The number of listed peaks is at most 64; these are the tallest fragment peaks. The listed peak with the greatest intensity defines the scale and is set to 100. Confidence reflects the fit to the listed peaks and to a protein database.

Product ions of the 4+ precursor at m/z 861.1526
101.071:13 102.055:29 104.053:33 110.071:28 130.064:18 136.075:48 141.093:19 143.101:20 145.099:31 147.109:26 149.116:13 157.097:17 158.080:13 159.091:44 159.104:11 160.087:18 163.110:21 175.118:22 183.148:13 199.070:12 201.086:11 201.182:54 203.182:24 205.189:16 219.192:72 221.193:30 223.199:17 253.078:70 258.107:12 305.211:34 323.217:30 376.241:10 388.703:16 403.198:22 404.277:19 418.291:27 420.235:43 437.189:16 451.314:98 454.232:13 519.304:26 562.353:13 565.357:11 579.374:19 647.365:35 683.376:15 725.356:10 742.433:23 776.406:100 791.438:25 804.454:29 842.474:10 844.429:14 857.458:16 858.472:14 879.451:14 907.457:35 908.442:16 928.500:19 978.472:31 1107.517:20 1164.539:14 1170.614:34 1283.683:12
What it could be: {"(itraq8)-DVQEMAEGSEDDGFWSALGGQADYQK(itraq8)": "99%"}
Chemical formula: C134[13C]14H221N37[15N]2O53S
Calculated mass: 3440.5928 Da
Precursor mass error: -3.3 ppm
Cleavages seen: 15 of 25
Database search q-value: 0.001
Measured neutral mass: 3440.581 Da
Order not fixed by the main ion series: S9-A17, G19-Q21
Interpreted peaks:
mz,ion
101.07,immonium Q
102.06,immonium E
104.05,immonium M
136.08,immonium Y
159.09,immonium W
201.09,int. AE
258.11,int. QE
305.21,intact tag
420.24,b1
451.31,y1
519.30,b2
562.35,y2-NH3
579.37,y2
647.37,b3
742.43,y3
776.41,b4
857.46,y4
879.45,y13-NH3²⁺
907.46,b5
928.50,y5
978.47,b6
1107.52,b7
1164.54,b8
1170.61,y8
1283.68,y9

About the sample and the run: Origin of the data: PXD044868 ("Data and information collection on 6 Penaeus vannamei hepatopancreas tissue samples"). The sample was prepared from Penaeus vannamei. Sample conditions: material: hepatopancreas; treatment: white spot syndrome virus infection; time: 12 h post infection. Proteins were subjected to digestion with trypsin. Spectra were acquired on Q Exactive HF.